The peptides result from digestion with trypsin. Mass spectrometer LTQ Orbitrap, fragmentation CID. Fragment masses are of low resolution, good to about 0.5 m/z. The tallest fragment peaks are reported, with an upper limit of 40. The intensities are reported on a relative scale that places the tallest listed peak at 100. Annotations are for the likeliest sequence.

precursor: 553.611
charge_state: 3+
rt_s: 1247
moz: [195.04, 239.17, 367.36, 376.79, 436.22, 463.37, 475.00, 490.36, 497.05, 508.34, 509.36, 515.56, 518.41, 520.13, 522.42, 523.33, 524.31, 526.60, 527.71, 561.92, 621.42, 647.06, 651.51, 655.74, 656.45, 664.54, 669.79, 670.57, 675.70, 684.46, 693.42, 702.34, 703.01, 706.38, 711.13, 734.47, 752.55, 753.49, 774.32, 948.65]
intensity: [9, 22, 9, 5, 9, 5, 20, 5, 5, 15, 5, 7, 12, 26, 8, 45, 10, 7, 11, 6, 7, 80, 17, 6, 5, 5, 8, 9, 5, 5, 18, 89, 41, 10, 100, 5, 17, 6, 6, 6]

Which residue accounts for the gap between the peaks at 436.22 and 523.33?
A residue mass of 87.03, that of serine (S), matches the observed gap of 87.11.

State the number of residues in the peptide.
Its length is 15 residues.

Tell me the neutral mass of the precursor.
Taking the proton mass 1.00728 off the m/z and then multiplying by 3 gives 1657.811 Da.

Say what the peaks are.
436.22 = y(3), 523.33 = y(4), 651.51 = y(5), 752.55 = y(6), 376.79 = y(6)^2, 948.65 = y(8), 475.00 = y(8)^2, 518.41 = y(9)^2, 561.92 = y(10)^2, 647.06 = y(12)^2, 711.13 = y(13)^2, 239.17 = b(2), 367.36 = b(3), 693.42 = b(7)-H2O, 520.13 = y(14)^3 or b(5)-NH3, 524.31 = y(4) 13C, 753.49 = y(6) 13C

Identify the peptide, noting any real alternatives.
THQGLSSPVTKSFNR
How sure: 0.99